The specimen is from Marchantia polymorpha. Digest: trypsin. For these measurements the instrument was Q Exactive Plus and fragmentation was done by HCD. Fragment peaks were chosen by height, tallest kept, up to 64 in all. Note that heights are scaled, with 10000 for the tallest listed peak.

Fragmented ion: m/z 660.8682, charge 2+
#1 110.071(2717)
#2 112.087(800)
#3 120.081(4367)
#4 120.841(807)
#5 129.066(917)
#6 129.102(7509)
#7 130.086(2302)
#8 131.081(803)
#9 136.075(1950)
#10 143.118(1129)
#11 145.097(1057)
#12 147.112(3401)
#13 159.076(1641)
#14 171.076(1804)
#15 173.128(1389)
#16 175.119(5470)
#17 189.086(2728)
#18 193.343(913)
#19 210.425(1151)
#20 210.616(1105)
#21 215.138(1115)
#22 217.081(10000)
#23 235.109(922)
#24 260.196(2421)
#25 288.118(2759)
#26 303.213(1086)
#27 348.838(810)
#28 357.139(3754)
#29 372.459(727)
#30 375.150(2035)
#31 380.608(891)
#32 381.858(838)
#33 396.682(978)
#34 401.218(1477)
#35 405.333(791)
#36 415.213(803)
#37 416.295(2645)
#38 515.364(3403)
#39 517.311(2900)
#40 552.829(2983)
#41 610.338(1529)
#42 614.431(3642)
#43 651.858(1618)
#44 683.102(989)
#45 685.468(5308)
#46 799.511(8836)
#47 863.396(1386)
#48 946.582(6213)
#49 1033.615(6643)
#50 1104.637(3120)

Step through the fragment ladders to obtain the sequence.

A precursor at m/z 660.8682 with charge 2+ means a neutral mass of 1319.722 Da.

y ions read from the C-terminal end; the starting point is water plus a proton (19.018):
y1 175.119: +156.101 = R
y2 303.213: +128.094 = K
y3 416.295: +113.082 = L/I
y4 515.364: +99.069 = V
y5 614.431: +99.067 = V
y6 685.468: +71.037 = A
y7 799.511: +114.043 = N
y8 946.582: +147.071 = F
y9 1033.615: +87.033 = S
Mass difference, last y ion to MH+: 287.11 = a gap consistent with T + W

b series from the N-terminal end, starting value H+ (1.007):
b2 217.081: +216.074 = a gap consistent with D + T, or E + S
b3 288.118: +71.037 = A
b4 375.150: +87.032 = S

Reading, N- to C-terminus: [216.074]ASFNAVVLKR (unresolved stretches are given as masses). Each L may be isoleucine.

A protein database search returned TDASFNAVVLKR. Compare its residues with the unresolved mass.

The gap of 216.074 is TD, calculated 216.075.
Whole peptide: calculated 1319.720 Da, measured 1319.722.

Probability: 0.99
Annotated peaks: imm R-NH3 at 112.087, imm F at 120.081, internal AS-CO at 131.081, internal AS at 159.076, y1 at 175.119, a2 at 189.086, b2 at 217.081, internal SF at 235.109, b3 at 288.118, y2 at 303.213, b4-H2O at 357.139, b4 at 375.150, y3 at 416.295, y4 at 515.364, y9++ at 517.311, y10++ at 552.829, y11++ at 610.338, y5 at 614.431, precursor-H2O++ at 651.858, y6 at 685.468, y7 at 799.511, y8 at 946.582, y9 at 1033.615